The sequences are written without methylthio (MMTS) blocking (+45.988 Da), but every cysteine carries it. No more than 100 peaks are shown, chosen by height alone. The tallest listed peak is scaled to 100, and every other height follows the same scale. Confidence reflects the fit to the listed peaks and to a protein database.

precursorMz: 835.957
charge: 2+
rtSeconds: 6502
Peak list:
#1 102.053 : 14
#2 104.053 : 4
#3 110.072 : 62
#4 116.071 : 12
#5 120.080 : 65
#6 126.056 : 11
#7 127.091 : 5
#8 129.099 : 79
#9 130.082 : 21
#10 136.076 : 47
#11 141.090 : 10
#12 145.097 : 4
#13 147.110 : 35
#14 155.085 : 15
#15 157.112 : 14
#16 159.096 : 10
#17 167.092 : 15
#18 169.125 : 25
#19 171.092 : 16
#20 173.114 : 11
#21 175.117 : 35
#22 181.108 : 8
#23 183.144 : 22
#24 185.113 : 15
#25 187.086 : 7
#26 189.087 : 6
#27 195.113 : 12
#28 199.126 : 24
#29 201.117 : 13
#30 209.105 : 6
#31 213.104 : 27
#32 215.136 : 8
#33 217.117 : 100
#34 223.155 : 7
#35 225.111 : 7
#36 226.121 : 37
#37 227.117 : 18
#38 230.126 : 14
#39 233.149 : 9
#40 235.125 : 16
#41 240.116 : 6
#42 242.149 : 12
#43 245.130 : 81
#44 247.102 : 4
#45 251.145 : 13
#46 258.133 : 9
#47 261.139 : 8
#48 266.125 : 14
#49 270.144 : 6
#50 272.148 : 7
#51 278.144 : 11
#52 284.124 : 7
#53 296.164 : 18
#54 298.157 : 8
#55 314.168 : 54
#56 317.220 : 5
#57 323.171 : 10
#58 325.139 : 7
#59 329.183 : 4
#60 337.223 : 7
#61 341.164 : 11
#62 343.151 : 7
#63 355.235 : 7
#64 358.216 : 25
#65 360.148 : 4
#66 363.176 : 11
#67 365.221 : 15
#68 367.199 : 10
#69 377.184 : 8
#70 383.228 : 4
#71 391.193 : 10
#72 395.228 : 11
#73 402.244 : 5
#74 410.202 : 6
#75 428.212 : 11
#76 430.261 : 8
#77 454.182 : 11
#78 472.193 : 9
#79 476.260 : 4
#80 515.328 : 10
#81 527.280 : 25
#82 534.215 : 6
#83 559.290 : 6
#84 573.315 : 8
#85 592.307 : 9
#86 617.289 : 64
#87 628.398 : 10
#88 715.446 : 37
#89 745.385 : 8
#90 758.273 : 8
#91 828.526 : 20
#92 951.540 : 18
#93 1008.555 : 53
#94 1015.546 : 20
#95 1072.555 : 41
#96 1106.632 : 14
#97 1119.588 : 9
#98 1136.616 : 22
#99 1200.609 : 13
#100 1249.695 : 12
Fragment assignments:
* 175.12 = y1
* 1015.55 = y9
* 1072.56 = y10
* 1200.61 = y11
* 245.13 = b2
* 358.22 = b3
* 951.54 = y9-CH4SO
* 1008.56 = y10-CH4SO
* 1136.62 = y11-CH4SO
* 592.31 = y11-NH3 2+
* 1249.70 = y12-CH4SO
* 227.12 = b2-H2O
* 104.05 = Imm-M
Peptide call: IMIIQGPNVNM[Oxidation]LGVR (0.90)
Modifications: oxidation on M11
Elemental formula: C72H127N21O20S2
Explained intensity: 20%
Backbone bonds with an ion: 6 of 14
Organism: Campylobacter jejuni
Residues the ladder does not order: I1-M2, P7-V14

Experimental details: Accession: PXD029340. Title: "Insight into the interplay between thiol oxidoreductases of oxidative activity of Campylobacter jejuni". Sample species: Campylobacter jejuni subsp. jejuni 81116. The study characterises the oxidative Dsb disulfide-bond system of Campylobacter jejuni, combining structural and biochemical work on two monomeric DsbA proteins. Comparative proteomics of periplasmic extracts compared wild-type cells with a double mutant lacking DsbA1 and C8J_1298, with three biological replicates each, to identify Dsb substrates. Experimental condition: strain: 81116; genome: CP000814; material: cells; extract: periplasmic proteins (osmotic shock, TCA precipitation); medium: BHI with 5% fetal bovine serum; time: 16-18 h; setting: microaerobic, 37 °C. Protein digestion was performed with trypsin. Instrument of acquisition: Q Exactive.